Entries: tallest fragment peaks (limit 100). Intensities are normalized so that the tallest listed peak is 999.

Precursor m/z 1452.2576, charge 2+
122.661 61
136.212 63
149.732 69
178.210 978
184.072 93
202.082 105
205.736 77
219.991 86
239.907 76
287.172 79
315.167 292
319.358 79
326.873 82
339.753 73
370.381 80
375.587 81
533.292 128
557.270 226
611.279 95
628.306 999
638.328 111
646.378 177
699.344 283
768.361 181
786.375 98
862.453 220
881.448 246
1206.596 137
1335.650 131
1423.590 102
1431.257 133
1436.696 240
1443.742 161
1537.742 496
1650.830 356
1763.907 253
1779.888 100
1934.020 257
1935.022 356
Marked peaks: 533.292 y4, 646.378 y5 +I, 862.453 y7 +TD, 1206.596 y10 +C[+57.0215]AI, 1335.650 y11 +E, 1436.696 y12 +T, 1537.742 y13 +T, 1650.830 y14 +L, 1763.907 y15 +L, 1934.020 y17 +GL, 628.306 b6, 699.344 b7 +A, 786.375 b8 +S, 611.279 b6-NH3, 768.361 b8-H2O, 881.448 b9-H2O, 1443.742 precursor-NH3++, 1935.022 y17 M+1
Likeliest peptide: [+42.0106]-SALQN[+0.9840]AASIAGLLLTTEC[+57.0215]AITDIKEEK 85%; or [+42.0106]-SALQ[+0.9840]NAASIAGLLLTTEC[+57.0215]AITDIKEEK 15%
Molecular formula: C124H211N31O46S | Calculated monoisotopic mass: 2902.4845 Da | Backbone bonds with an ion: 13 of 26 | Measured neutral mass: 2902.501 Da | Stretches of unproven order: S1-A6, I9-A10, G11-L12, C18-I20, T21-D22, K24-K27

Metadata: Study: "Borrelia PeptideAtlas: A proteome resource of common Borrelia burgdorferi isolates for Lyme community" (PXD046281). The sample material stems from Borreliella burgdorferi. Conditions of this sample: run type: fraction series; strain: B31-5A4; extract: total proteome, high pH reversed-phase fractionation; fraction: fraction 7.